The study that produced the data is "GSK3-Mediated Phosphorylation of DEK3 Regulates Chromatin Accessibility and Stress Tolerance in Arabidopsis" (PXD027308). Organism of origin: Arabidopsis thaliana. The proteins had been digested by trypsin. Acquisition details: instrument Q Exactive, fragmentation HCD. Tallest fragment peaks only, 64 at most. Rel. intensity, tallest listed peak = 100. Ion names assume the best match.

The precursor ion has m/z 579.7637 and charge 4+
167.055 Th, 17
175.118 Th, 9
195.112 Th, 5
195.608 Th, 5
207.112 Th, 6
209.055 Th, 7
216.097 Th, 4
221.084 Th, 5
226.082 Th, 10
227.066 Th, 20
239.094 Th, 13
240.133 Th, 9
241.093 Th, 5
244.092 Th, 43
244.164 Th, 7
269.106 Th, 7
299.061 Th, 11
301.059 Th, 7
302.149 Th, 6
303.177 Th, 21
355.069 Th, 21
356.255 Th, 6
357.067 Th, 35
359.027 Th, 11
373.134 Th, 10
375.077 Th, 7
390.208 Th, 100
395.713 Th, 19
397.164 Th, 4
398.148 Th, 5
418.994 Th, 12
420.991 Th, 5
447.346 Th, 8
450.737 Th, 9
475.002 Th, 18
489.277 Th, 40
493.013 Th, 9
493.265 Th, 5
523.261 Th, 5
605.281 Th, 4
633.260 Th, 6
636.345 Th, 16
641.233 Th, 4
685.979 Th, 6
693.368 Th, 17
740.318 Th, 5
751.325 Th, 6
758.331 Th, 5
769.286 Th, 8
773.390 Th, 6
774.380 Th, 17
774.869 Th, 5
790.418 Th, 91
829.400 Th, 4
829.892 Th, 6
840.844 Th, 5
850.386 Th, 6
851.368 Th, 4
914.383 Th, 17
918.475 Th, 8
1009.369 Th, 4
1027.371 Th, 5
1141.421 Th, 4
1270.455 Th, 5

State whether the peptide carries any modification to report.
Nope.

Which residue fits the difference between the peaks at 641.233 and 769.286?
Here the gap is 128.053, a match for glutamine (Q) with its residue mass of 128.059.

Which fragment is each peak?
- y1, 175.118
- y3, 303.177
- y4, 390.208
- y4++, 195.608
- y5, 489.277
- y6, 636.345
- y7, 693.368
- y8, 790.418
- y8++, 395.713
- y9, 918.475
- y15++, 774.380
- b2, 244.092
- b3, 373.134
- b5, 641.233
- b6, 769.286
- b10, 1141.421
- b11, 1270.455
- b15++, 840.844
- b16++, 914.383
- y8-NH3, 773.390
- y9-H2O++, 450.737
- y16-H2O++, 829.400
- y16-NH3++, 829.892
- b2-H2O, 226.082
- b2-NH3, 227.066
- a2, 216.097
- internal MH, 269.106
- internal PGF, 302.149
- internal MHQ, 397.164
- internal EMH, 398.148

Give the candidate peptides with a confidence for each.
DQEMHQGGEEEKQPGFVSGAR, 99%

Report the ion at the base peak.
The m/z 390.208 peak is y4, meaning the last 4 residues (SGAR), charge 1+.